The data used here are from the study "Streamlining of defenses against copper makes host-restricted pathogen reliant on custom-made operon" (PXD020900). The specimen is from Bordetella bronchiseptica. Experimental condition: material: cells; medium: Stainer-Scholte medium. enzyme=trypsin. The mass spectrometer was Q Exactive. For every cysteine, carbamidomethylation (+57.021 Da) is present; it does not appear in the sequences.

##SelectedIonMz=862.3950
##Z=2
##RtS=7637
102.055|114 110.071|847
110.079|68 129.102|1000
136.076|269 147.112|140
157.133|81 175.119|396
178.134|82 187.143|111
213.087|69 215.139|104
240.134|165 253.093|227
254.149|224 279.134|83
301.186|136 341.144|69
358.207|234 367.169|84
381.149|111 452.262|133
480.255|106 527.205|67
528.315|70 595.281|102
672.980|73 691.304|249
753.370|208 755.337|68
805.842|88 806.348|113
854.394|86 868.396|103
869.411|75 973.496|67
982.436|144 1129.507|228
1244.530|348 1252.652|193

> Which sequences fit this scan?
ITGAHDFNDYACALR
Certainty: 0.99
Also possible: nothing close

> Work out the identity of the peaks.
y(1) 175.119
y(6) 753.370
y(7) 868.396
y(8) 982.436
y(9) 1129.507
y(10) 1244.530
y(11)^2 691.304
y(13)^2 755.337
y(14)^2 805.842
b(2) 215.139
b(5) 480.255
b(6) 595.281
b(3)-18 254.149
a(2) 187.143
a(5) 452.262
HD internal 253.093
TGAH internal 367.169
GAHD internal 381.149
H immonium 110.071
Y immonium 136.076
y(14)^2 iso1 806.348